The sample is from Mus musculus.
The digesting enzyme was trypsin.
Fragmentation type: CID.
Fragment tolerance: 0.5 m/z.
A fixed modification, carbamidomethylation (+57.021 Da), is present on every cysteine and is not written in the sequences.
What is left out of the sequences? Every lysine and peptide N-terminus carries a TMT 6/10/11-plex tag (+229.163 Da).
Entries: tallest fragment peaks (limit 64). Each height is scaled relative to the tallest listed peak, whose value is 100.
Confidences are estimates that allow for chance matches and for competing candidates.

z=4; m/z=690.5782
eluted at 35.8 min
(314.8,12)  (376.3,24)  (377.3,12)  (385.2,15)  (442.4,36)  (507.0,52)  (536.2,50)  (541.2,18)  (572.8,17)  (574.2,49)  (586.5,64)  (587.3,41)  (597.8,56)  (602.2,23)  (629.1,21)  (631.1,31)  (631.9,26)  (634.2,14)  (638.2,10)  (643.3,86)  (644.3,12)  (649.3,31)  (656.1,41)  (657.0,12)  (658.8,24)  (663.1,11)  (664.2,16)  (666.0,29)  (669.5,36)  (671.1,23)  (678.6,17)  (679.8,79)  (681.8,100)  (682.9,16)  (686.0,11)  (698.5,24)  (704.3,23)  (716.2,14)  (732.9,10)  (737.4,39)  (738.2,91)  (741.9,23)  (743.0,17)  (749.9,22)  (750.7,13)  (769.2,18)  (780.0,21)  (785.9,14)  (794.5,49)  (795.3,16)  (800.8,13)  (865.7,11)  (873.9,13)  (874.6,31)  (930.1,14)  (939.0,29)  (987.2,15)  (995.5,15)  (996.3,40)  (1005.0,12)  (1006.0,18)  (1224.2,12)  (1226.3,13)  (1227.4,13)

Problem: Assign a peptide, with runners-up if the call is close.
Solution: ECHINECLVNNGGCSHICK
ID confidence: 0.99

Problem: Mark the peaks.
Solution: 376.3 y1 | 385.2 b4^2 | 442.4 b5^2 | 507.0 b6^2 | 536.2 y2 | 574.2 y8^2 | 586.5 b7^2 | 631.1 y9^2 | 638.2 b3-H2O | 643.3 b8^2 | 649.3 y3 | 656.1 b3 | 657.0 b3 isotope | 738.2 y11^2 | 749.9 b10^2 | 769.2 b4 | 794.5 y12^2 | 874.6 y13^2 | 939.0 y14^2 | 996.3 y15^2